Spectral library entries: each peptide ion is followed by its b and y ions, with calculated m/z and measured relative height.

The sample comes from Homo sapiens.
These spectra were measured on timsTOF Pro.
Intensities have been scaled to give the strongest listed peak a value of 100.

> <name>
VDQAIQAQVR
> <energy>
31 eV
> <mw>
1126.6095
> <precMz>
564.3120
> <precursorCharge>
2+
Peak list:
601.342  100.0 <y5>
714.426  100.0 <y6>
785.463  63.1 <y7>
343.161  59.6 <b3>
414.198  51.1 <b4>
913.521  41.4 <y8>
215.103  39.8 <b2>
473.283  30.1 <y4>
402.246  29.1 <y3>
1028.548  23.3 <y9>
527.282  23.0 <b5>
655.341  20.7 <b6>
726.378  12.0 <b7>

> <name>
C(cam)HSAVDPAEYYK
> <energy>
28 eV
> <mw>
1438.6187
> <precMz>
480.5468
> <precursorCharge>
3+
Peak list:
385.129  100.0 <b3>
770.372  83.3 <y6>
335.634  78.3 <b6^2>
310.176  66.2 <y2>
385.690  65.7 <y6^2>
602.282  62.1 <y4>
673.319  60.1 <y5>
670.261  44.9 <b6>
555.234  43.9 <b5>
298.097  43.4 <b2>
885.399  42.4 <y7>
456.166  38.9 <b4>
473.239  18.2 <y3>

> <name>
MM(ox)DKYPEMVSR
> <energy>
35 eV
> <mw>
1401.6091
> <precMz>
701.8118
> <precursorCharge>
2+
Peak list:
685.268  100.0 <b5>
1124.541  79.2 <y9>
492.260  73.1 <y4>
522.205  63.9 <b4>
881.419  50.0 <y7>
718.355  46.9 <y6>
1009.514  27.7 <y8>

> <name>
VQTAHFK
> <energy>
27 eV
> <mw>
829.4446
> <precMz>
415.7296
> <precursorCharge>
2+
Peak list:
400.219  100.0 <b4>
431.240  98.4 <y3>
294.181  92.9 <y2>
537.278  77.9 <b5>
502.277  58.3 <y4>
603.325  39.4 <y5>
731.383  36.2 <y6>

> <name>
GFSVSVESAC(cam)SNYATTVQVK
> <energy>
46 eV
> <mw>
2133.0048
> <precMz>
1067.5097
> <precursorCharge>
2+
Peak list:
675.404  100.0 <y6>
473.308  84.9 <y4>
478.230  79.8 <b5>
1557.721  78.2 <y14>
374.240  71.4 <y3>
1388.579  65.5 <b13>
746.441  63.0 <y7>
1023.547  58.0 <y9>
1428.679  53.8 <y13>
574.356  45.4 <y5>
864.410  45.4 <b9>
1270.610  33.6 <y11>
909.504  32.8 <y8>
1341.647  26.0 <y12>
1110.579  7.6 <y10>

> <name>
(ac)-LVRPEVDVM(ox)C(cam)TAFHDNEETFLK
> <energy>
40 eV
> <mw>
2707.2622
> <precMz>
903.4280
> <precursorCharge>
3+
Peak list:
566.767  100.0 <y9^2>
629.302  68.0 <b10^2>
1036.464  54.5 <b17^2>
914.921  53.9 <b15^2>
1097.566  46.1 <b9>
857.408  44.9 <b14^2>
508.313  43.6 <y4>
1279.595  39.1 <y10>
880.441  30.1 <y7>
1132.527  30.1 <y9>
995.468  26.3 <y8>

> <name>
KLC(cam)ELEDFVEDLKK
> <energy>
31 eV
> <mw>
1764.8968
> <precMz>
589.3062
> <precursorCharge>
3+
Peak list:
632.361  100.0 <y5>
731.430  89.2 <y6>
531.260  56.7 <b4>
322.675  47.9 <b5^2>
503.319  39.4 <y4>
888.413  35.1 <b7>
878.498  31.7 <y7>
242.186  27.0 <b2>
1364.694  27.0 <y11>
388.292  26.6 <y3>
402.217  26.2 <b3>
773.386  24.3 <b6>
1035.482  23.9 <b8>
644.344  22.8 <b5>
993.525  17.8 <y8>
1134.550  17.8 <b9>
1122.568  9.6 <y9>

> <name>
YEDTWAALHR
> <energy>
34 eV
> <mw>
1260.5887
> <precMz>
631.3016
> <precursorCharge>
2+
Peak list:
753.415  100.0 <y6>
567.336  98.3 <y5>
496.299  79.5 <y4>
969.490  56.9 <y8>
1098.533  48.6 <y9>
408.140  46.4 <b3>
766.304  33.7 <b6>
509.188  33.2 <b4>
854.463  28.7 <y7>